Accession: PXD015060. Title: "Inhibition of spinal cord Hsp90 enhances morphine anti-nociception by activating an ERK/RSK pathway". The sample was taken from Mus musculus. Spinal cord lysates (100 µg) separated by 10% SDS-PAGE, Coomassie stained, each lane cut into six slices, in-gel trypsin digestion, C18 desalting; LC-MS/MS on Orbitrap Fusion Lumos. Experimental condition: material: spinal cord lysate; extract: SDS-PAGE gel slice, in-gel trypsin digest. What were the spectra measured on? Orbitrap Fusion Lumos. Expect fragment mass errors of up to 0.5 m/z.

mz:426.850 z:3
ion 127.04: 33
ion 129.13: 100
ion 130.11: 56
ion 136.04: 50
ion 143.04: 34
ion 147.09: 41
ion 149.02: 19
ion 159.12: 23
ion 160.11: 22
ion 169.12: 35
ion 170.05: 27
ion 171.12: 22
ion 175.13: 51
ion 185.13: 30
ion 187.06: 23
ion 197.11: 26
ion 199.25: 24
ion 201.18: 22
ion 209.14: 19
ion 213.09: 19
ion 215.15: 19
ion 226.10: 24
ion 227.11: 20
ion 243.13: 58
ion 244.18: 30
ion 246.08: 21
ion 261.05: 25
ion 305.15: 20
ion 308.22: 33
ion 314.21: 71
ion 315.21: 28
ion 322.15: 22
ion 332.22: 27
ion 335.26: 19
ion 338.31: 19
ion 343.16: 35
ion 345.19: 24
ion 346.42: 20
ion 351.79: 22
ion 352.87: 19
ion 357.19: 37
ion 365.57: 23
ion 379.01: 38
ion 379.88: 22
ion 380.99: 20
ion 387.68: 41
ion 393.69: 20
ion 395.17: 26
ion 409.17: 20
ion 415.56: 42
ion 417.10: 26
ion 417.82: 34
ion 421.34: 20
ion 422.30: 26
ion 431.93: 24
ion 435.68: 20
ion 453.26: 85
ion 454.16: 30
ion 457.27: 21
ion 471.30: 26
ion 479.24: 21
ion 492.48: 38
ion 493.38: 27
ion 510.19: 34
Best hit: unknown
Neutral mass: 1277.528 Da